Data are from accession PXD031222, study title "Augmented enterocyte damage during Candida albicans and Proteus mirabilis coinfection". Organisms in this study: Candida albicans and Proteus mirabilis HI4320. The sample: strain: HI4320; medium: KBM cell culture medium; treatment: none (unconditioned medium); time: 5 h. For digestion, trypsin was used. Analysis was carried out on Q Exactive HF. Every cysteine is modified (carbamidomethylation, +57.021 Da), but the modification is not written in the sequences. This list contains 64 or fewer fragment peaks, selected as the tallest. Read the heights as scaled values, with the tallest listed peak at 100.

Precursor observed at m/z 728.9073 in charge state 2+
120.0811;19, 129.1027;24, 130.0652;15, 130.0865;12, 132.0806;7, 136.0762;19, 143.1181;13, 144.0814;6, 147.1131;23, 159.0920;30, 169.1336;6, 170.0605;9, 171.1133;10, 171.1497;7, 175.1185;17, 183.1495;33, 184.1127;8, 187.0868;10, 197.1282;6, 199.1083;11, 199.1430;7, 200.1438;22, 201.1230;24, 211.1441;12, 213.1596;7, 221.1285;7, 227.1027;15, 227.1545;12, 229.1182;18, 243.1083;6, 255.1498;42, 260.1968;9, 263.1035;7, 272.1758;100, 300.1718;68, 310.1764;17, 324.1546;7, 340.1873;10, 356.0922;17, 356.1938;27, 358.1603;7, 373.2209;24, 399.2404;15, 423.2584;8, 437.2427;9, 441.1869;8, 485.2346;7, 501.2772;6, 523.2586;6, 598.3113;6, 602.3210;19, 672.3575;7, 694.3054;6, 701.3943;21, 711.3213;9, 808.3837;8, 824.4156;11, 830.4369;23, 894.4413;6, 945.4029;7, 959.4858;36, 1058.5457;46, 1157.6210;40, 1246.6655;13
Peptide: LPPEIENQLLYK 0.90
Modified residues: none; Elemental formula: C68H109N15O20; Theoretical neutral mass: 1455.7973 Da; Precursor error: +1.9 ppm; Bonds covered: 6 of 11; Taxon: Proteus mirabilis; Neutral mass: 1455.800 Da
Labelled peaks:
129.1027  y1-H2O+
130.0865  y1-NH3+
136.0762  Imm-Y
147.1131  y1+
183.1495  a2+
211.1441  b2+
310.1764  y2+
423.2584  y3+
437.2427  b4+
672.3575  y11++
1246.6655  y10+
Likely also present: WLVVEEVTQPTR/2 at m/z 728.89, with y1+ 175.1185, b2+ 300.1718, y3+ 373.2209, b3+ 399.2404, y4+ 501.2772, y6+ 701.3943, y7+ 830.4369, y8+ 959.4858, y9+ 1058.5457, y10+ 1157.6210